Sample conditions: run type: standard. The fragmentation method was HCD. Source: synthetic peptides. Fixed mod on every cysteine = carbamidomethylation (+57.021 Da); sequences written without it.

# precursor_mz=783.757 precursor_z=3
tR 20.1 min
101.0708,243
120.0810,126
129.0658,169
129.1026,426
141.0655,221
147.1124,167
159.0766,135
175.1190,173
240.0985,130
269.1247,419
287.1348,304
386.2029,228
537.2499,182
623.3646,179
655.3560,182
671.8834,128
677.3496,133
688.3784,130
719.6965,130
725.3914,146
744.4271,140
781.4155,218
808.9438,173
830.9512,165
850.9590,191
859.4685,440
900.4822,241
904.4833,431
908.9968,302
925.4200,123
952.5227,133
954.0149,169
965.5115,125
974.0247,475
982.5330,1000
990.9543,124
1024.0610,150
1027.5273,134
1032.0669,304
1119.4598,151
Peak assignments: 982.5330: y17^2, 974.0247: y17-NH3^2, 859.4685: y15^2, 269.1247: b3-H2O, 287.1348: b3, 1032.0669: y18^2, 908.9968: y16^2, 101.0708: immonium Q, 900.4822: y16-NH3^2, 386.2029: b4, 141.0655: b2-H2O, 850.9590: y15-NH3^2, 623.3646: y11^2, 175.1190: y1, 808.9438: y14^2, 129.0658: internal AG, 744.4271: y13^2, 159.0766: b2, 688.3784: y18^3, 671.8834: y12-NH3^2, 120.0810: immonium F
Candidates:
* GTQVFVTEQNPRPPKNRPAGR (99%)
Molecular formula: C101H165N35O30
Intensity explained: 63%